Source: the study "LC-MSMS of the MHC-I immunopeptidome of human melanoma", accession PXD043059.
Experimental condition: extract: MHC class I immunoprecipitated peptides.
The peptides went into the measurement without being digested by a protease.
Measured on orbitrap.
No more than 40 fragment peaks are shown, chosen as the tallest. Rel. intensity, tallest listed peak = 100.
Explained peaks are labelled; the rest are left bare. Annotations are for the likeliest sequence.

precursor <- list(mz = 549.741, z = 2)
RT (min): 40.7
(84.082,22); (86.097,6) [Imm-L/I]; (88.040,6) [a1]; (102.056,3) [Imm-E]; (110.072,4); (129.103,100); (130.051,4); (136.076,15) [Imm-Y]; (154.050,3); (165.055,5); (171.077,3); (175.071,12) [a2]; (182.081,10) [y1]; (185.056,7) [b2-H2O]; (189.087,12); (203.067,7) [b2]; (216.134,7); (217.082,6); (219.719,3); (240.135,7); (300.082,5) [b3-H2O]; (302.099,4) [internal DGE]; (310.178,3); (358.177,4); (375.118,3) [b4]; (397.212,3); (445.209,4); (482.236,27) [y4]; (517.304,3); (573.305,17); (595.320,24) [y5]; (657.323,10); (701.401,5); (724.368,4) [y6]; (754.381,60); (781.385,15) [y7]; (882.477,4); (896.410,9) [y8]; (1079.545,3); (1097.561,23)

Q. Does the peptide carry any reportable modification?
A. Nope.

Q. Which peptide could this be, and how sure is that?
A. DSDGELGSRY - 99%
Probably co-isolated: SEKPPYSKY [z=2] - b2 217.082, y2 310.178, y3 397.212, y5 657.323, y6 754.381, y7 882.477